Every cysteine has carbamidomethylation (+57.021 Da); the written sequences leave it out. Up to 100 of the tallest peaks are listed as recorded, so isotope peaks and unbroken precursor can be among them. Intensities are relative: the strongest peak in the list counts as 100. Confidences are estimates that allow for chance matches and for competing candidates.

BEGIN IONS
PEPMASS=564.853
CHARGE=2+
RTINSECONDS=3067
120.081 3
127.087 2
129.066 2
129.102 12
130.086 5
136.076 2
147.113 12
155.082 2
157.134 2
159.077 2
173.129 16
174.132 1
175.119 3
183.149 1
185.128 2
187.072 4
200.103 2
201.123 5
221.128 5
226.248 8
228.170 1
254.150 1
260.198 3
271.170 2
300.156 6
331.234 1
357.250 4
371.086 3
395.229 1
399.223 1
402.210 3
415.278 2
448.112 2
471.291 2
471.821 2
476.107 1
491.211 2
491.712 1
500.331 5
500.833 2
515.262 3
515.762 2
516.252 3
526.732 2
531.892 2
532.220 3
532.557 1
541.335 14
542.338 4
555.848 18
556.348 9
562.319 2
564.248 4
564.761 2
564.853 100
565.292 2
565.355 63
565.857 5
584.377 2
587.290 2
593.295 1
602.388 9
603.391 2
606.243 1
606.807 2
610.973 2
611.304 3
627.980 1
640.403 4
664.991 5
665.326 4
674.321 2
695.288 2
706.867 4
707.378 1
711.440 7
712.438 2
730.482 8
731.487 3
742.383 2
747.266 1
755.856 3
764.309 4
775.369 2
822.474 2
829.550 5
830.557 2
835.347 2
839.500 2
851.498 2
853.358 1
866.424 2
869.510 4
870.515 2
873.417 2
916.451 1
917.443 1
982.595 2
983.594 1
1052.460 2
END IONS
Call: EGLVKGTLALK
Confidence in the match: secure
PTMs: none; Elemental formula: C51H93N13O15; Calculated monoisotopic mass: 1127.6914 Da; Explained intensity: 61%; Bonds covered: 8 of 10; Observed mass: 1127.691 Da; Order not fixed by the main ion series: G6-L8
Interpreted peaks:
129.10,y1-18
130.09,y1-17
147.11,y1
159.08,a2
187.07,b2
260.20,y2
300.16,b3
331.23,y3
399.22,b4
415.28,y8^2+
471.82,y9^2+
500.33,y10^2+
500.83,y10^2+ 13C
555.85,p-18^2+
556.35,p-18^2+ 13C
564.85,p^2+
565.36,p^2+ 13C
565.86,p^2+ 13C2
584.38,y6-18
602.39,y6
603.39,y6 13C
730.48,y7
731.49,y7 13C
829.55,y8
830.56,y8 13C
851.50,b9-18
869.51,b9
870.52,b9 13C
982.60,b10
983.59,b10 13C

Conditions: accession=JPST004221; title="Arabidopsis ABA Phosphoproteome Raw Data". This sample is of Arabidopsis thaliana origin. Proteins were subjected to digestion with trypsin. Measured on Q Exactive (HCD).